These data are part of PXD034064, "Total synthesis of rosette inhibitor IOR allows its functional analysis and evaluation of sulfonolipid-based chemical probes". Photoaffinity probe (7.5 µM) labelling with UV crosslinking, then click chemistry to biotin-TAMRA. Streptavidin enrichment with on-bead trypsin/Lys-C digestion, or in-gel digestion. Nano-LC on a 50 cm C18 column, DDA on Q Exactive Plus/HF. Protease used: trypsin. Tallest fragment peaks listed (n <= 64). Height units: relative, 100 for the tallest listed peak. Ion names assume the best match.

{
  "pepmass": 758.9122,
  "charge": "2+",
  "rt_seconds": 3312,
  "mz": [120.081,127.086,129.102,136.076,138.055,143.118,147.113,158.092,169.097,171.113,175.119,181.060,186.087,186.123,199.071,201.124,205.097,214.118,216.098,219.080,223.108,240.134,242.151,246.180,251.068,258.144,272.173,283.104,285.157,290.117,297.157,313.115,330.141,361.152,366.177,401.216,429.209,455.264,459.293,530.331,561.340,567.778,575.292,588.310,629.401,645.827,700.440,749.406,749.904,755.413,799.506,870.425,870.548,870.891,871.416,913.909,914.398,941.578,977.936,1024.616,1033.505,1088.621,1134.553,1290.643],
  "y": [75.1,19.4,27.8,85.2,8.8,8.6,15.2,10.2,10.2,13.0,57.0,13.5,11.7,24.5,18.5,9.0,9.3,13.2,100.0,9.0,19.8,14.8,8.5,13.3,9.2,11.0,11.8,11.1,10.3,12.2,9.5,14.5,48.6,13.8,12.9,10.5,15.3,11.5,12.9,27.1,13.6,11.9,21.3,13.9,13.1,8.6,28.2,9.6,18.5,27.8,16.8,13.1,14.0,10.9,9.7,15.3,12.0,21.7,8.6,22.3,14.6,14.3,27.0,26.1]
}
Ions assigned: 147.113 = y_1, 246.180 = y_2, 459.293 = y_4, 530.331 = y_5, 629.401 = y_6, 700.440 = y_7, 799.506 = y_8, 870.548 = y_9, 941.578 = y_10, 1088.621 = y_11, 216.098 = b_2, 330.141 = b_3, 429.209 = b_4, 129.102 = y_1-H2O, 1024.616 = y_11-CH4SO, 199.071 = b_2-NH3, 313.115 = b_3-NH3, 401.216 = a_4, 749.904 = prec-H2O(2+), 242.151 = int. AAV, 285.157 = int. VAN, 290.117 = int. M[Oxidation]AA, 361.152 = int. NVM[Oxidation]
Match: SQNVM[Oxidation]AAVAVANVVK (near certain, 99%)
Formula: C64H113N19O21S; Calculated mass: 1515.8079 Da; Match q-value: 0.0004; Source protein: T-complex protein 1 subunit alpha (PTSG_11083, F2US33); Residues: 22-36; Stretches of unproven order: S1-Q2, N12-V13